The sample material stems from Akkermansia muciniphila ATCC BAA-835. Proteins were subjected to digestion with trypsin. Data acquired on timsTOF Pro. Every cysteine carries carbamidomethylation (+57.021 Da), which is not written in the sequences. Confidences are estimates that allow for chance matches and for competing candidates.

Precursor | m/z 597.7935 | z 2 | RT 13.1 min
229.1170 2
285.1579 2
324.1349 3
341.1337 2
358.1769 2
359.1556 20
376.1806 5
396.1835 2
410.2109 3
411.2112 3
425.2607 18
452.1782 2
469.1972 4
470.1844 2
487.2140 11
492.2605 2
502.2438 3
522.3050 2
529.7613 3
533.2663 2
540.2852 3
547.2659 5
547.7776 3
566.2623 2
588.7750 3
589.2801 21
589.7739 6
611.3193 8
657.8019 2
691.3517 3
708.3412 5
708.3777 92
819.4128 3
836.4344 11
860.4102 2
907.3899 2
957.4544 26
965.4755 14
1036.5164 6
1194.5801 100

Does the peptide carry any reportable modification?
No modification to report.

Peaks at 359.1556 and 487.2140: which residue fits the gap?
It works out to 128.0584, which fits glutamine (Q) (residue mass 128.0586).

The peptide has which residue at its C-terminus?
Arginine, R.

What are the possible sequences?
TGAEQPADHLR [99%]

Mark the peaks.
359.1556 (b4), 410.2109 (y7-NH3 2+), 425.2607 (y3), 469.1972 (b5-H2O), 470.1844 (b5-NH3), 487.2140 (b5), 540.2852 (y4), 547.2659 (y10 2+), 589.2801 (precursor-NH3 2+), 611.3193 (y5), 691.3517 (y6-NH3), 708.3777 (y6), 819.4128 (y7-NH3), 836.4344 (y7), 907.3899 (b9), 965.4755 (y8), 1036.5164 (y9), 1194.5801 (precursor)

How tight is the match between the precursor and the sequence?
The theoretical m/z is 597.7967, which gives an error of -5.4 ppm.

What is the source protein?
Pre-heme d1 synthase (Amuc_0791, B2UQ90), residues 9 to 19.